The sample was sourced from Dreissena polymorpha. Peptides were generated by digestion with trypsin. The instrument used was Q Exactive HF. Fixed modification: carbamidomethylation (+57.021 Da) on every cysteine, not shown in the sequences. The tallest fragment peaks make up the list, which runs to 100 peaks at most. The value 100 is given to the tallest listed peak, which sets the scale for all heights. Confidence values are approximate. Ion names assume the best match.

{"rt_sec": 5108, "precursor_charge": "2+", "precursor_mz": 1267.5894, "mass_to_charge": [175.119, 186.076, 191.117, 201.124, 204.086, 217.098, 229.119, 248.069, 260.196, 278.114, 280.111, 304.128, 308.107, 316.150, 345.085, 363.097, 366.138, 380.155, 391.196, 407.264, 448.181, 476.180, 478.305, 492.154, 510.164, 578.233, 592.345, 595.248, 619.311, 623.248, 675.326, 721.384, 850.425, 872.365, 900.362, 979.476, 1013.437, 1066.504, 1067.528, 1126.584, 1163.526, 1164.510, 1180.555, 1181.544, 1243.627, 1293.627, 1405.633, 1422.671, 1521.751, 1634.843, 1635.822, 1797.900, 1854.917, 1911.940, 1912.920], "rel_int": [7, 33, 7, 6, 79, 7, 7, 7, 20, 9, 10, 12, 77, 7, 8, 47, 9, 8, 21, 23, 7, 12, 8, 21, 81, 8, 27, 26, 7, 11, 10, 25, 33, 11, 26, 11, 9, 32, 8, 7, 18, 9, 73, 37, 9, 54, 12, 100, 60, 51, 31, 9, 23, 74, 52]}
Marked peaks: 260.196 -> y2 | 407.264 -> y3 | 478.305 -> y4 | 592.345 -> y5 | 721.384 -> y6 | 850.425 -> y7 | 979.476 -> y8 | 1066.504 -> y9 | 1180.555 -> y10 | 1293.627 -> y11 | 1422.671 -> y12 | 1521.751 -> y13 | 1634.843 -> y14 | 1797.900 -> y15 | 1854.917 -> y16 | 1911.940 -> y17 | 308.107 -> b2 | 510.164 -> b4 | 623.248 -> b5 | 900.362 -> b8 | 1013.437 -> b9 | 1163.526 -> y10-NH3 | 1405.633 -> y12-NH3 | 492.154 -> b4-H2O | 280.111 -> a2 | 872.365 -> a8 | 201.124 -> internal-DI-CO | 229.119 -> internal-DI | 248.069 -> internal-CS | 278.114 -> internal-GGY | 316.150 -> internal-SDI | 345.085 -> internal-CSD-H2O | 363.097 -> internal-CSD | 391.196 -> internal-IGGY | 476.180 -> internal-CSDI
Putative peptide: FCSDIGGYLVEINSEEENAFIK, 99%
Chemical formula: C112H168N26O39S | Precursor error: -1.6 ppm | Cleavages seen: 18 of 21 | Protein: C-type lectin domain-containing protein (DPMN_100975, A0A9D4LGP6) | Position in protein: 379-400 | Protein's organism: Dreissena polymorpha | Neutral mass: 2533.164 Da | Order not shown by the fragments: F1-C2, S3-D4, I21-K22